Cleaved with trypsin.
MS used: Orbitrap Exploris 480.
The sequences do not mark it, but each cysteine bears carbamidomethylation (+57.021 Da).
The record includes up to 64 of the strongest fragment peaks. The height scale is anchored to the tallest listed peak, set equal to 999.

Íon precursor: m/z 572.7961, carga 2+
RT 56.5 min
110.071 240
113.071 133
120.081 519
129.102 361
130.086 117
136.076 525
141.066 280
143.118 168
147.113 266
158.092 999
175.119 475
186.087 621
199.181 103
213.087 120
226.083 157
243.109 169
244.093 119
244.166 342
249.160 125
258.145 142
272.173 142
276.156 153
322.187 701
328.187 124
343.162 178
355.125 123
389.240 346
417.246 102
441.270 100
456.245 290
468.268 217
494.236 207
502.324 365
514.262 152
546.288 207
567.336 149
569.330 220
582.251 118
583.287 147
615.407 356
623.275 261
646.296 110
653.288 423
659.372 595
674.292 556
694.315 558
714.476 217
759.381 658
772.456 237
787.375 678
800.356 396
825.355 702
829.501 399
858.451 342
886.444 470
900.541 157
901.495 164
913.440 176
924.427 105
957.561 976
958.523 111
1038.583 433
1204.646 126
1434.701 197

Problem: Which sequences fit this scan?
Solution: ENEILELER (confidence 99%)

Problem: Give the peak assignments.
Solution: 158.092: y1-17, 659.372: y5, 175.119: y1, 772.456: y6, 546.288: y4, 901.495: y7, 226.083: b2-18, 355.125: b3-18, 244.093: b2, 417.246: y3
Likely interfering peptide: NAGADVIILEK (2+), giving 147.113: y1, 186.087: b2, 243.109: b3, 276.156: y2, 389.240: y3, 502.324: y4, 615.407: y5, 714.476: y6, 829.501: y7, 900.541: y8, 957.561: y9